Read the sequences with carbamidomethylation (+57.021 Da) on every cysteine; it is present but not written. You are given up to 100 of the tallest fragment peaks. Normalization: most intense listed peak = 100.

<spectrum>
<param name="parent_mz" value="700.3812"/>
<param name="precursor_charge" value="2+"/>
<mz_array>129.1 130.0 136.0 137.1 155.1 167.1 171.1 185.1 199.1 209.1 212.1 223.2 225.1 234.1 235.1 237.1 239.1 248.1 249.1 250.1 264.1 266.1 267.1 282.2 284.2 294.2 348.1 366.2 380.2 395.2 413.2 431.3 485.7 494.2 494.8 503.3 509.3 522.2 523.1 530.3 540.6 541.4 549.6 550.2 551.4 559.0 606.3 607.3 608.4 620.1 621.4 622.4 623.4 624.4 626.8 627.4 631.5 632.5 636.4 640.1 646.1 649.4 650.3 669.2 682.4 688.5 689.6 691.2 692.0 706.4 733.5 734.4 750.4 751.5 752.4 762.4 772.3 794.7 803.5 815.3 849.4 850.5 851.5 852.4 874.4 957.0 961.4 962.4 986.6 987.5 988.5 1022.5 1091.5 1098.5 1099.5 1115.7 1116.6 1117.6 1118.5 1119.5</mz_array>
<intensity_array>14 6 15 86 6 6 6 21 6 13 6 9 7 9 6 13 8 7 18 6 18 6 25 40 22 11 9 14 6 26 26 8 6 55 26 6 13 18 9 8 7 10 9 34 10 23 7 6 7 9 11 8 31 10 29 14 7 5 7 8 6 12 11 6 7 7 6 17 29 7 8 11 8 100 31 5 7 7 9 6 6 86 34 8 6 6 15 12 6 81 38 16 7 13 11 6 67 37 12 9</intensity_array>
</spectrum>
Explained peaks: 185.1 -> y1, 282.2 -> y2, 509.3 -> y4, 623.4 -> y5, 751.5 -> y6, 850.5 -> y7, 987.5 -> y8, 494.2 -> y8^2, 1116.6 -> y9, 559.0 -> y9^2, 626.8 -> y10^2, 284.2 -> b2, 413.2 -> b3, 550.2 -> b4, 649.4 -> b5, 167.1 -> y1-18, 264.1 -> y2-18, 606.3 -> y5-17, 734.4 -> y6-17, 1098.5 -> y9-18, 266.1 -> b2-18, 267.1 -> b2-17, 631.5 -> b5-18, 874.4 -> b7-17, 522.2 -> a4, 621.4 -> a5, 395.2 -> b3-18 or y3, 551.4 -> b4 isotope, 624.4 -> y5 isotope, 752.4 -> y6 isotope, 851.5 -> y7 isotope, 988.5 -> y8 isotope, 1099.5 -> y9-18 isotope, 1117.6 -> y9 isotope
Likeliest peptide: FK[+8.0142]EHVQNNLPR[+10.0083] (prob. 99%)
Modifications: a heavy SILAC label on K2 and a heavy SILAC label on R11
Formula: C49[13C]12H96N14[15N]6O17
Calculated mass: 1398.7487 Da
Cleavages seen: 9 of 10
From protein: Pre-mRNA-processing factor 39 (PRPF39, Q86UA1)
Protein positions: 247-257
Stretches of unproven order: N8-L9

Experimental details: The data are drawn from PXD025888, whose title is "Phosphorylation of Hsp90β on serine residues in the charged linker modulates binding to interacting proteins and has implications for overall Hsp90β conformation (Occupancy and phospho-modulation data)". Derived from Homo sapiens. Source instrument: Orbitrap Fusion. Fragments were measured at unit resolution, so match them within 0.5 m/z.